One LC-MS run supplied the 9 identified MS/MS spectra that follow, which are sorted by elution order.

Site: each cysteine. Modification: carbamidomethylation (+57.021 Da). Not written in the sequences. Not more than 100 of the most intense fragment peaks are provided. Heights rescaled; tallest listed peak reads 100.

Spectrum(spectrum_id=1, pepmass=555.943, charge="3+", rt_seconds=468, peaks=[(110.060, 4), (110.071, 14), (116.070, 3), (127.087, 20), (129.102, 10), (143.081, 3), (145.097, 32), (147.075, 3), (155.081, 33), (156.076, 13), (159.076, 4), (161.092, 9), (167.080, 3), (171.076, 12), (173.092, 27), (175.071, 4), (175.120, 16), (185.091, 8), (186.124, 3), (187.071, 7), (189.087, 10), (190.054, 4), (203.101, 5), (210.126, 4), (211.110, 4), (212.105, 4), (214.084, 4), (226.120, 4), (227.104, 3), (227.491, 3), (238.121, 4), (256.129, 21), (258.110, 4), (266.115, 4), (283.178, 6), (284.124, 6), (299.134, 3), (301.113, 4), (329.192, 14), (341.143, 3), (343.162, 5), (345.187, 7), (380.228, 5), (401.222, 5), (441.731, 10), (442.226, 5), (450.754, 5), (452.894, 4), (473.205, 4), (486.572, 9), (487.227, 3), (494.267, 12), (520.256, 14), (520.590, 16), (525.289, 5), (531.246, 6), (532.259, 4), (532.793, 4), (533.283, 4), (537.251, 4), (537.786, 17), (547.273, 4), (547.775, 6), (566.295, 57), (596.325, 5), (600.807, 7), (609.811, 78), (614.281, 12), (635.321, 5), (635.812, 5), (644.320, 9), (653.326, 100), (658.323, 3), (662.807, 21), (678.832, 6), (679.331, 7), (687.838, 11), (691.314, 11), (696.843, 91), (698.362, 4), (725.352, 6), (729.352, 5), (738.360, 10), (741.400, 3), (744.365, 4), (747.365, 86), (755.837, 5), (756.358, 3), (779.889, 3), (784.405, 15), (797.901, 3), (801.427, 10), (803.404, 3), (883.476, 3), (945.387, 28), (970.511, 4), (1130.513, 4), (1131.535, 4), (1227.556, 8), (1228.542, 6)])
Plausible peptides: {"ATTSSSGSSVSTAGRPGR": "near certain"}
Monoisotopic mass: 1664.8078 Da
Organism: Bos taurus
Residues the ladder does not order: S11-R15, P16-G17
Peak assignments: y14(2+) = 653.33 | y15(2+) = 696.84 | y16(2+) = 747.37 | y13(2+) = 609.81 | y12(2+) = 566.30 | b2-H2O = 155.08 | a2 = 145.10 | b2 = 173.09 | b3-H2O = 256.13 | y11(2+) = 537.79 | y1 = 175.12 | y8-NH3 = 784.41 | y3 = 329.19 | y10(2+) = 494.27 | int(TS-H2O) = 171.08 | y15-H2O(2+) = 687.84 | y8 = 801.43 | y16-H2O(2+) = 738.36 | int(TS) = 189.09 | int(TS-CO) = 161.09 | y14-H2O(2+) = 644.32 | int(TT-H2O) = 185.09 | y13-H2O(2+) = 600.81 | y8(2+) = 401.22 | y9(2+) = 450.75 | int(TT) = 203.10 | b4-H2O = 343.16 | y6-NH3 = 596.33 | y5-NH3 = 525.29 | y10-NH3 = 970.51 | int(SS) = 175.07 | y17(3+) = 532.26 | y9-NH3 = 883.48 | y17(2+) = 797.90 | int(SS-CO) = 147.08

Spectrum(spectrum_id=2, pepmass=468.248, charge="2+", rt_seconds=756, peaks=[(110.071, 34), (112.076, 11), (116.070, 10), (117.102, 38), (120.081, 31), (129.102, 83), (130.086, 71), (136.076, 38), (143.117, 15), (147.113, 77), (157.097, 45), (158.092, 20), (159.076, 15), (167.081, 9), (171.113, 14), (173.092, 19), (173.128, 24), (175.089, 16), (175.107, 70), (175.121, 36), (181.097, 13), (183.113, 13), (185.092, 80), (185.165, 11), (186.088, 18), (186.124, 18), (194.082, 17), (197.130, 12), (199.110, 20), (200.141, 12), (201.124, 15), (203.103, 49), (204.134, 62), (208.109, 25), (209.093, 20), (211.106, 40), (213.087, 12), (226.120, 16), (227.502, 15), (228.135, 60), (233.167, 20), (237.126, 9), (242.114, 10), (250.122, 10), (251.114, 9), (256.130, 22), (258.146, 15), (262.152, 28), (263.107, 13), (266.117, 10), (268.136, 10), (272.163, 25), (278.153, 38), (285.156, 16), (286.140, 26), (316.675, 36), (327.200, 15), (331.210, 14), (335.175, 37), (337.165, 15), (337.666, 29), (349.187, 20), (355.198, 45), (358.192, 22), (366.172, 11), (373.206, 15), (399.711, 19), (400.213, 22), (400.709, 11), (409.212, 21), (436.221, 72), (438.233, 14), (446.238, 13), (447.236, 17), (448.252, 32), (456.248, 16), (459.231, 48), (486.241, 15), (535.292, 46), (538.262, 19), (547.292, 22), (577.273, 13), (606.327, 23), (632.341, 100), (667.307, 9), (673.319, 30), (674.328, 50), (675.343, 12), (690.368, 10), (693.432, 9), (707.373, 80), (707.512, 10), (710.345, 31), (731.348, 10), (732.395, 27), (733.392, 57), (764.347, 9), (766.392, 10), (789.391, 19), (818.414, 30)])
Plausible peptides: {"TTTPSAVMK": "near certain"}
Monoisotopic mass: 934.4794 Da
Organism: Bos taurus
Residues the ladder does not order: S5-V7
Peak assignments: y6 = 632.34 | y1-H2O = 129.10 | b2-H2O = 185.09 | y1 = 147.11 | y1-NH3 = 130.09 | a2 = 175.11 | y7 = 733.39 | b2 = 203.10 | y5 = 535.29 | int(PSAV) = 355.20 | y2 = 278.15 | y6(2+) = 316.68 | b3-H2O = 286.14 | y7-H2O(2+) = 358.19 | int(PSA) = 256.13 | y8-NH3(2+) = 409.21 | int(PSAVM) = 486.24 | int(SAV) = 258.15

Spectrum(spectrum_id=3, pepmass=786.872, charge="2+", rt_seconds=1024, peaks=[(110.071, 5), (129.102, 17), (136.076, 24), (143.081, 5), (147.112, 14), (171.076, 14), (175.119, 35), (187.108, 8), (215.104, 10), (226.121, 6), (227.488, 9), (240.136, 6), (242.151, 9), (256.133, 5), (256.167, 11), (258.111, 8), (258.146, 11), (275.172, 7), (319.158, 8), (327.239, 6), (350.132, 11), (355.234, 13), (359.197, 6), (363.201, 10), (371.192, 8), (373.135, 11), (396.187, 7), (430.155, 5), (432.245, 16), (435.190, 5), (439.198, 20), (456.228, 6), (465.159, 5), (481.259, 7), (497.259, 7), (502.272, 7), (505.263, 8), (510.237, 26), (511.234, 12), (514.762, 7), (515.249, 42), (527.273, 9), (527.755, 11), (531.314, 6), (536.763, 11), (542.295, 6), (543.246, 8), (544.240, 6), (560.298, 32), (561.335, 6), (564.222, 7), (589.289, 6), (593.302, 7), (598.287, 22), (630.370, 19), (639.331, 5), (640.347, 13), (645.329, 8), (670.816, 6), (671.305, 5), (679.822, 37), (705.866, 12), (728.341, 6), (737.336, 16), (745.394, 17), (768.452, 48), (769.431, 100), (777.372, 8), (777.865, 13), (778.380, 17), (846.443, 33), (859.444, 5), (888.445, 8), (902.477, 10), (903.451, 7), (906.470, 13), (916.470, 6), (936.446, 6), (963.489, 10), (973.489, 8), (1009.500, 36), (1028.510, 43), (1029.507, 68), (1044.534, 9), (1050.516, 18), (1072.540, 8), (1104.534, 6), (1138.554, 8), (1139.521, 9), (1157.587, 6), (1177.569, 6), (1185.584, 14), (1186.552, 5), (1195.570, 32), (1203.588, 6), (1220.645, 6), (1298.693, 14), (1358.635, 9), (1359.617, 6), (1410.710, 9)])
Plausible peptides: {"VDYGEYTDKNNVR": "near certain"}
Monoisotopic mass: 1571.7216 Da
Organism: Bos taurus
Residues the ladder does not order: N10-V12
Peak assignments: y11(2+) = 679.82 | y8 = 1009.50 | y1 = 175.12 | y7 = 846.44 | y10 = 1195.57 | imm(Y) = 136.08 | y10(2+) = 598.29 | y5 = 630.37 | y6 = 745.39 | y12(2+) = 737.34 | precursor-H2O(2+) = 777.87 | int(YGE) = 350.13 | b2 = 215.10 | y11 = 1358.64 | y9 = 1138.55 | a2 = 187.11 | y8(2+) = 505.26 | y4 = 502.27 | b5 = 564.22 | y12-H2O(2+) = 728.34 | y10-H2O = 1177.57 | y11-H2O(2+) = 670.82 | y10-H2O(2+) = 589.29 | y11-NH3(2+) = 671.31 | int(DYGE) = 465.16 | b4 = 435.19

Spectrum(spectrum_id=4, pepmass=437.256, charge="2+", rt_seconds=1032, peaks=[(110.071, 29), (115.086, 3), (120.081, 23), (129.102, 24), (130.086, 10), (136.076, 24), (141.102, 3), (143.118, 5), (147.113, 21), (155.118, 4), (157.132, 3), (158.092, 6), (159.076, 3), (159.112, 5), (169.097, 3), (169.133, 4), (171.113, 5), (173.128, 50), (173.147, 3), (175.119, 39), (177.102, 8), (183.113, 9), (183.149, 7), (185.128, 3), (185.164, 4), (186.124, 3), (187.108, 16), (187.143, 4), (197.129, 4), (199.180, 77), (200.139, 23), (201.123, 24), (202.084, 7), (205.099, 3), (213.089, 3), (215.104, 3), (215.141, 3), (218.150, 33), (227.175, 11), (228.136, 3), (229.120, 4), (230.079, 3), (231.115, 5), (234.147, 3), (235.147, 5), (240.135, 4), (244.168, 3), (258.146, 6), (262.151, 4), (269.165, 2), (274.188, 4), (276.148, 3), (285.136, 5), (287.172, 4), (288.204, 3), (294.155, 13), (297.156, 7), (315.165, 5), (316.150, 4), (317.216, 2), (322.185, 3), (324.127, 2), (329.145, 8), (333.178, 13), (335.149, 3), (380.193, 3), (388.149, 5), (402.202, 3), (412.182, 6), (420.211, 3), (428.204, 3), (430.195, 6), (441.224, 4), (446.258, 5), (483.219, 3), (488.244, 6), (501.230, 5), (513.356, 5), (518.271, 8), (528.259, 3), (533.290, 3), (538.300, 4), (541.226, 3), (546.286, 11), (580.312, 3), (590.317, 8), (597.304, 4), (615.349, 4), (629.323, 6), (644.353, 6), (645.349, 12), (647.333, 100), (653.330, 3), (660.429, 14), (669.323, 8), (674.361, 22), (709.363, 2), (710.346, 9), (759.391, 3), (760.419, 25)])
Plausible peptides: {"IIGGSLDAK": "near certain"}
Monoisotopic mass: 872.4967 Da
Residues the ladder does not order: none
Peak assignments: y7 = 647.33 | a2 = 199.18 | y2 = 218.15 | y8 = 760.42 | y1-H2O = 129.10 | y2-NH3 = 201.12 | y2-H2O = 200.14 | y1 = 147.11 | y3 = 333.18 | b2 = 227.18 | y1-NH3 = 130.09 | y6 = 590.32 | int(GGS) = 202.08 | y5-H2O(2+) = 258.15 | y7-H2O = 629.32 | y4 = 446.26 | y3-H2O = 315.17 | y3-NH3 = 316.15 | y5 = 533.29

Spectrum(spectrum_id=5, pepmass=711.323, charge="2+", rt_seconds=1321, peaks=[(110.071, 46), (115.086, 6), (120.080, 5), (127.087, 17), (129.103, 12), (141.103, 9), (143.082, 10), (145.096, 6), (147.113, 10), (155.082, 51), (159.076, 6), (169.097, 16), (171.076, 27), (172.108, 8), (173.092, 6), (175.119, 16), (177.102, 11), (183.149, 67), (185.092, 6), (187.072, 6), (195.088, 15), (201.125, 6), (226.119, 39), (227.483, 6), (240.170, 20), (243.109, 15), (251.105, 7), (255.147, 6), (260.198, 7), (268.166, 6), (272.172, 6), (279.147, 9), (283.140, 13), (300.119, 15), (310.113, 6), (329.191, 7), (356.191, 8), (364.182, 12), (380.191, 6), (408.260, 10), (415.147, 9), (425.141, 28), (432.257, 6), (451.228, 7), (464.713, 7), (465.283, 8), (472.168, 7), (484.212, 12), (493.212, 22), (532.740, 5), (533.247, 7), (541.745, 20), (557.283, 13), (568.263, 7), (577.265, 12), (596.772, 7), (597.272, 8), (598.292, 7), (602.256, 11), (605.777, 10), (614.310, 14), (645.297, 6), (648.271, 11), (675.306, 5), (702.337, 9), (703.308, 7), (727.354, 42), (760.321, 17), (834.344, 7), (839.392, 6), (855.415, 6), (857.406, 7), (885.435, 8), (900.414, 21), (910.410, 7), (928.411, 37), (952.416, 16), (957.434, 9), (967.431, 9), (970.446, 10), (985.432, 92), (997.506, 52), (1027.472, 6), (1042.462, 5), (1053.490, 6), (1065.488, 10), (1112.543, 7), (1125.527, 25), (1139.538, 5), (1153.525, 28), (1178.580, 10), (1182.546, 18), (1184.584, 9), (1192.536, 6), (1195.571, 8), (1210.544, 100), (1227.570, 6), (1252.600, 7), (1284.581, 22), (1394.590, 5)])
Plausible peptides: {"HGDDPYTLQYGR": "very likely"}
Monoisotopic mass: 1420.6371 Da
Residues the ladder does not order: P5-G11
Peak assignments: y10-NH3 = 1210.54 | y8 = 997.51 | imm(H) = 110.07 | b4 = 425.14 | y11 = 1284.58 | y1 = 175.12 | b2 = 195.09 | y10-NH3(2+) = 605.78 | y9 = 1112.54 | y10 = 1227.57 | b3 = 310.11

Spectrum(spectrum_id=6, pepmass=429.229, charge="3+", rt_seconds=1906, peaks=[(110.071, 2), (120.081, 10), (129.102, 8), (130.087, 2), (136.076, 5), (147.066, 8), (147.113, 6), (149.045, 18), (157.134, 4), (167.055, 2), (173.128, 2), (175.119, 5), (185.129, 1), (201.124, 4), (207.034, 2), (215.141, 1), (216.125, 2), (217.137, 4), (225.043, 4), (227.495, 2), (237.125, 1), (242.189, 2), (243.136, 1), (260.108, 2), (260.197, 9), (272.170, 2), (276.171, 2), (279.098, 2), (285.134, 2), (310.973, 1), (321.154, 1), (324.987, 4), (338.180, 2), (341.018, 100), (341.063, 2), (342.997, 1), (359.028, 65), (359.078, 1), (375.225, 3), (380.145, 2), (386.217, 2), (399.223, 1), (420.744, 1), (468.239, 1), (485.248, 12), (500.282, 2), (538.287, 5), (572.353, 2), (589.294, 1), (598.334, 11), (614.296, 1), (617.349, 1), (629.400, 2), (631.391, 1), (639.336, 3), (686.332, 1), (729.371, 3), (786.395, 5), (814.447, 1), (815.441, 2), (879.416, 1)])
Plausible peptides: {"FKLEETYDLK": "very likely"}
Monoisotopic mass: 1284.6602 Da
Organism: Bos taurus
Residues the ladder does not order: F1-K2, L3-E5
Peak assignments: imm(F) = 120.08 | y2 = 260.20 | y1-H2O = 129.10 | y1 = 147.11 | y4 = 538.29 | imm(Y) = 136.08 | y5 = 639.34 | y3 = 375.23 | y1-NH3 = 130.09 | b2 = 276.17 | y2-H2O = 242.19 | y7-H2O = 879.42
Another precursor seems to contribute: AGMIFYR (2+), giving y1 = 175.12 | b3 = 260.11 | y2 = 338.18 | y3 = 485.25 | y4 = 598.33 | y5 = 729.37 | y6 = 786.40

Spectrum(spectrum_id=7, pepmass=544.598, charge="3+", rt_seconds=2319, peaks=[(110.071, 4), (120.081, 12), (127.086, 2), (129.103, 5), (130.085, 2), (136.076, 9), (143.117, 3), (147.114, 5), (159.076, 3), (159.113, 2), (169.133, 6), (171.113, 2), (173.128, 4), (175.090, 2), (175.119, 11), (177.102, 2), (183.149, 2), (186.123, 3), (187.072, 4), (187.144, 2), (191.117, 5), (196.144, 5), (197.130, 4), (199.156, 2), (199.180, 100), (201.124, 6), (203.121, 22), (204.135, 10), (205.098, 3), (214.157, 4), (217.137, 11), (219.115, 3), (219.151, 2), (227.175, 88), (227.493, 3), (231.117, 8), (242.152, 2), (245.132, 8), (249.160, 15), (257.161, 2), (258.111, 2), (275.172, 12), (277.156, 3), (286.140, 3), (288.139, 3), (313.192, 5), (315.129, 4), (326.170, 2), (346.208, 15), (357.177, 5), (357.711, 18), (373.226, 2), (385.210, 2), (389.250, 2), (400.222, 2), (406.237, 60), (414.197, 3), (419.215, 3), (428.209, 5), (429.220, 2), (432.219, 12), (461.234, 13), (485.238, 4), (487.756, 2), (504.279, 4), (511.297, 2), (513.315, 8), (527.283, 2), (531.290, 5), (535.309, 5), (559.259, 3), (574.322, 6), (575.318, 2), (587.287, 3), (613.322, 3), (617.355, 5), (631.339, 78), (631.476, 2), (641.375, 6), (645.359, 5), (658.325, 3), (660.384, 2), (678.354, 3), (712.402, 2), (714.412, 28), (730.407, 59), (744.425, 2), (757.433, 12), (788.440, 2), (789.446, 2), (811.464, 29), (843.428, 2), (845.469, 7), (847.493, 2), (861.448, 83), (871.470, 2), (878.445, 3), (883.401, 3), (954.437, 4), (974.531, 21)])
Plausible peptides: {"AMTIHEAEAFVGAER": "very likely"}
Monoisotopic mass: 1630.7773 Da
Organism: Bos taurus
Residues the ladder does not order: A1-A7, G12-E14
Peak assignments: imm(F) = 120.08 | y4 = 432.22 | y1 = 175.12 | y5 = 531.29 | b9 = 954.44 | imm(H) = 110.07 | b8 = 883.40 | y6 = 678.35 | y8 = 878.45 | a2 = 175.09

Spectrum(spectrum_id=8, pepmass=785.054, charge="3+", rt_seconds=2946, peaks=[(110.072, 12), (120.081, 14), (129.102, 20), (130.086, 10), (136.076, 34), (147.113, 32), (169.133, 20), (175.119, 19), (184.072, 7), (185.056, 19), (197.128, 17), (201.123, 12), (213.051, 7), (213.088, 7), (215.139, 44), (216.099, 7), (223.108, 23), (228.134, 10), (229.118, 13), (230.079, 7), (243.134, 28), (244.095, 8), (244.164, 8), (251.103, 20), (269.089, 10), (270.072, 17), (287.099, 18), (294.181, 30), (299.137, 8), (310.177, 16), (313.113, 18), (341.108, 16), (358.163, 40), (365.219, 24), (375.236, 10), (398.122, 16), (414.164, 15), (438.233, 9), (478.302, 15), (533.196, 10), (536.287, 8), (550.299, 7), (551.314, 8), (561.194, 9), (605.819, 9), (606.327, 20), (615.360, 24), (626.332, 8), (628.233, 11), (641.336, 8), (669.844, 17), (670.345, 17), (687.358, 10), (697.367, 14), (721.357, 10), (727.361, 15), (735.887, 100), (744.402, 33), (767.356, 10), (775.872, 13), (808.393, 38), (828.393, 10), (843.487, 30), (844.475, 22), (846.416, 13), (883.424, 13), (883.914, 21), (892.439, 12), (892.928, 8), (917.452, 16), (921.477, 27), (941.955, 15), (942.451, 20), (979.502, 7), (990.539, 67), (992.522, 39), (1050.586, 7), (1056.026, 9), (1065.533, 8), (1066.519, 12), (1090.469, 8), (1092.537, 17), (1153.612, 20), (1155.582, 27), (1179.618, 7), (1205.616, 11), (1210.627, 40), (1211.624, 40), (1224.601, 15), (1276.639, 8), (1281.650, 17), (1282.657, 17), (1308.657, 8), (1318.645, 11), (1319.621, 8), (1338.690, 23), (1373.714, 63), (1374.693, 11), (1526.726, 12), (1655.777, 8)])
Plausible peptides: {"LEDLVQESMEEKEELLQYK": "near certain"}
Monoisotopic mass: 2352.1407 Da
Organism: Bos taurus
Residues the ladder does not order: L1-E2, S8-M9, K12-L15
Peak assignments: a2 = 215.14 | b3 = 358.16 | imm(Y) = 136.08 | y1 = 147.11 | b2 = 243.13 | y14-NH3(2+) = 883.91 | y15(2+)+i = 942.45 | y1-H2O = 129.10 | y2 = 310.18 | y15(2+) = 941.96 | y14-H2O(2+) = 883.42 | y14(2+) = 892.44 | y12 = 1526.73 | y13(2+) = 828.39 | y1-NH3 = 130.09 | y3 = 438.23 | y17(2+) = 1056.03 | y13 = 1655.78 | y4 = 551.31 | y10 = 1308.66 | b15-H2O(2+) = 892.93 | y8 = 1050.59 | y9 = 1179.62

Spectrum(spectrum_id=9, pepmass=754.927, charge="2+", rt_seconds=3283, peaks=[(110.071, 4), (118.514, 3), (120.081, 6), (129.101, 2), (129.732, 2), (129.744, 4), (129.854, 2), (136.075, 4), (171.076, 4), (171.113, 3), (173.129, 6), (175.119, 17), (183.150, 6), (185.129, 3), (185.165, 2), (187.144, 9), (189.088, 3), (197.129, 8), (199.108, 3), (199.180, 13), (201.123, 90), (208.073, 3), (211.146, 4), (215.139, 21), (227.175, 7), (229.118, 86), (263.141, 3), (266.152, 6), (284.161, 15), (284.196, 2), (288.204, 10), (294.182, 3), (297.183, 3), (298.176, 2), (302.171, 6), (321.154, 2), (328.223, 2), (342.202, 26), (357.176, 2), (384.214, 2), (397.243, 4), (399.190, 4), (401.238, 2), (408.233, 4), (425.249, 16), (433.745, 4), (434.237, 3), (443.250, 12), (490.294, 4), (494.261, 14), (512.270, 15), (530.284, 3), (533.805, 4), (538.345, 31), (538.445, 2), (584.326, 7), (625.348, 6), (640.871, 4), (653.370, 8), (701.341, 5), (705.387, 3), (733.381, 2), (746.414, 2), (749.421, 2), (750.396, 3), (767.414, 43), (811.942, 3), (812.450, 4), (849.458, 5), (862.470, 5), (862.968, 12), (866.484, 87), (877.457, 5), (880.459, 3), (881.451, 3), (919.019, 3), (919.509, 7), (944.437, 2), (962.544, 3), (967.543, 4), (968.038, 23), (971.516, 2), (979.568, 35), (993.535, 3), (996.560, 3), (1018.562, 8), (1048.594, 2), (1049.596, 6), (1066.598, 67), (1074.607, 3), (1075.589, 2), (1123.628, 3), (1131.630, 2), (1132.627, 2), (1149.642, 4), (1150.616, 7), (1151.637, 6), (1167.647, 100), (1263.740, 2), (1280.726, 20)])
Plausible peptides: {"DIITSIVNDLHIR": "near certain"}
Monoisotopic mass: 1507.8358 Da
Organism: Bos taurus
Residues the ladder does not order: D1-I2, L10-H11
Peak assignments: y10 = 1167.65 | a2 = 201.12 | y7 = 866.48 | b2 = 229.12 | y9 = 1066.60 | y6 = 767.41 | y8 = 979.57 | y4 = 538.35 | b3 = 342.20 | int(IT) = 215.14 | y11 = 1280.73 | y1 = 175.12 | int(ITS-H2O) = 284.16 | b5-H2O = 512.27 | int(II-CO) = 199.18 | b4 = 443.25 | y2 = 288.20 | int(IT-CO) = 187.14 | y5 = 653.37 | int(IT-H2O) = 197.13 | y10-NH3 = 1150.62 | int(II) = 227.18 | y10(2+) = 584.33 | int(ITS) = 302.17 | b6-H2O = 625.35 | y7-NH3 = 849.46 | y8(2+) = 490.29 | y10-H2O = 1149.64 | y9(2+) = 533.81 | int(TS-H2O) = 171.08 | y11(2+) = 640.87 | y7(2+) = 433.75 | imm(H) = 110.07 | y3-NH3 = 408.23 | int(TS) = 189.09 | y6-NH3 = 750.40 | b5 = 530.28 | y8-NH3 = 962.54 | int(TSIV) = 401.24 | y6(2+) = 384.21 | precursor-NH3(2+) = 746.41 | y9-H2O = 1048.59 | int(IIT) = 328.22 | b9 = 971.52

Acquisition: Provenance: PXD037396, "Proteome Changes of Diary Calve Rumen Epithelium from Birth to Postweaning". The sample material stems from Bos taurus. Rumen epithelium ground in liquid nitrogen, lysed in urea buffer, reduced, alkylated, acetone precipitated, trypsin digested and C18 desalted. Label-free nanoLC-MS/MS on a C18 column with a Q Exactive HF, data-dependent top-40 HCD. The sample: strain: Holstein; material: rumen epithelium. Proteolysis: trypsin. Which instrument and fragmentation? Q Exactive HF and HCD.